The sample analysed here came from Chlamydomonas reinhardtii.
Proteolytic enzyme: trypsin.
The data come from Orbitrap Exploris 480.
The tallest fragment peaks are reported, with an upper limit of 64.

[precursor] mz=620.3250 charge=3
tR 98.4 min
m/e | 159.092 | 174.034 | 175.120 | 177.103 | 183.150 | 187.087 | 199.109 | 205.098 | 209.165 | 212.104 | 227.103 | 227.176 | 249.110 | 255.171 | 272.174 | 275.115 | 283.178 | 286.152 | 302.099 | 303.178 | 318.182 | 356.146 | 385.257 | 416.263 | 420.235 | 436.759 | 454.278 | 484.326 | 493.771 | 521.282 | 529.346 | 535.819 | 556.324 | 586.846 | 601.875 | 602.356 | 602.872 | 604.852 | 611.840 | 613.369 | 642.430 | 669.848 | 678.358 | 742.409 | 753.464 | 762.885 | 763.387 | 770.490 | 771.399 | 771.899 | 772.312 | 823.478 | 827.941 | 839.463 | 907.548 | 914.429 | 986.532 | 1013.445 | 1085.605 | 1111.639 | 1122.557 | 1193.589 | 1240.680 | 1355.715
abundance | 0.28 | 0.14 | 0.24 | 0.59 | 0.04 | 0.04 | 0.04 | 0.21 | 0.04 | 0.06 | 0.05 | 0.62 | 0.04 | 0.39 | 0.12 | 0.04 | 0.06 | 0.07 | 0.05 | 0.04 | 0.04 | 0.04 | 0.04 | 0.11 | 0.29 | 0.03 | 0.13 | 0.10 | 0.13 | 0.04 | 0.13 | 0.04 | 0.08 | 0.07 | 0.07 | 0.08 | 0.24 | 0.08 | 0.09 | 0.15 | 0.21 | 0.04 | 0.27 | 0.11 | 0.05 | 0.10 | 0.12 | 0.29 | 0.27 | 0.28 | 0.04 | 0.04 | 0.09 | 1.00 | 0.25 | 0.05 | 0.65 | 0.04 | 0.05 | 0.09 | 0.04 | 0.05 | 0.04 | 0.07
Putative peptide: GFLWDEGFHQLLLQR (confidence 0.99)
Modified residues: none
Precursor error: +0.3 ppm
Share of listed intensity explained: 52%
Backbone bonds with an ion: 12 of 14
Taxon: Chlamydomonas reinhardtii
Observed mass: 1857.953 Da
Residues whose order the peaks leave open: G1-F2, G7-F8
Assignments: 175.120 y1 +R; 303.178 y2 +Q; 416.263 y3 +L; 529.346 y4 +L; 642.430 y5 +L; 770.490 y6 +Q; 907.548 y7 +H; 454.278 y7++; 1111.639 y9 +GF; 556.324 y9++; 1240.680 y10 +E; 1355.715 y11 +D; 678.358 y11++; 771.399 y12++ +W; 827.941 y13++ +L; 205.098 b2 +GF; 318.182 b3 +L; 286.152 y2-NH3; 753.464 y6-NH3; 611.840 y10-H2O++; 669.848 y11-NH3++; 762.885 y12-NH3++; 187.087 b2-H2O; 177.103 a2; 227.176 int(LL); 302.099 int(DEG); 159.092 Imm-W; 763.387 y12-NH3++ isotope; 771.899 y12++ isotope